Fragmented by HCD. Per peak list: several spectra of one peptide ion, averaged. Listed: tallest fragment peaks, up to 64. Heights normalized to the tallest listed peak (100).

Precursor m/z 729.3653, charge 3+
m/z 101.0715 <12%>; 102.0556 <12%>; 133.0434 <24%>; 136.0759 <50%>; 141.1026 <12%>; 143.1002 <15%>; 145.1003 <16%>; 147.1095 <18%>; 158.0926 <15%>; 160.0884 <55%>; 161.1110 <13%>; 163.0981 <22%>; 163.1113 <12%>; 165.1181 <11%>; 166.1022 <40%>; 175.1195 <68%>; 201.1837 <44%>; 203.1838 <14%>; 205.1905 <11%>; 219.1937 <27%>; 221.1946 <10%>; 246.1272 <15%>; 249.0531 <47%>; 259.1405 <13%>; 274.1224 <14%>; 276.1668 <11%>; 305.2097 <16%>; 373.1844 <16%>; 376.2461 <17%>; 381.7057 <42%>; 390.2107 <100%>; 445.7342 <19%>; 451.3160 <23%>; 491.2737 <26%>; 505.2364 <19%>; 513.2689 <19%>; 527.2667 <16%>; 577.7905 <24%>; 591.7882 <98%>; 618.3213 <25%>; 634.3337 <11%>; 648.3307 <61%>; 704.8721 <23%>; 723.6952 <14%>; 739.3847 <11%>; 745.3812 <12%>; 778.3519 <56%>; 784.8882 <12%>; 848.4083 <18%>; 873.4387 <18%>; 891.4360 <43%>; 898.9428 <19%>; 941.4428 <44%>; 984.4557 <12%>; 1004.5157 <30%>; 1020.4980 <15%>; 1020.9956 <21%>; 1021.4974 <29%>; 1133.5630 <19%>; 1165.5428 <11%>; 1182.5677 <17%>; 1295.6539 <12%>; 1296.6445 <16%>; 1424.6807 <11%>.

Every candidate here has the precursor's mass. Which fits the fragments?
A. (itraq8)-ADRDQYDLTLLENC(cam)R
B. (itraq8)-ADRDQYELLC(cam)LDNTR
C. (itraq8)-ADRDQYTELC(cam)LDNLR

Candidate B: (itraq8)-ADRDQYELLC(cam)LDNTR. Matches among the b and y ions: 10 for A, 23 for B and 12 for C.

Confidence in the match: 0.99
Assignments: 175.1195 (y1), 276.1668 (y2), 390.2107 (y3), 505.2364 (y4), 618.3213 (y5), 778.3519 (y6), 891.4360 (y7), 1004.5157 (y8), 1133.5630 (y9), 1424.6807 (y11), 848.4083 (y13(2+)), 376.2461 (b1), 491.2737 (b2), 381.7057 (b4(2+)), 445.7342 (b5(2+)), 527.2667 (b6(2+)), 1182.5677 (b7), 591.7882 (b7(2+)), 1295.6539 (b8), 648.3307 (b8(2+)), 704.8721 (b9(2+)), 784.8882 (b10(2+)), 898.9428 (b12(2+)), 158.0926 (y1-NH3), 259.1405 (y2-NH3), 373.1844 (y3-NH3), 745.3812 (b4-NH3), 873.4387 (b5-NH3), 1165.5428 (b7-NH3), 723.6952 (prec-NH3(3+)), 246.1272 (internal LC(cam)-CO), 274.1224 (internal LC(cam)), 101.0715 (Q immonium), 102.0556 (E immonium), 133.0434 (C(cam) immonium), 136.0759 (Y immonium), 305.2097 (tag ion), 1296.6445 (b8 13C)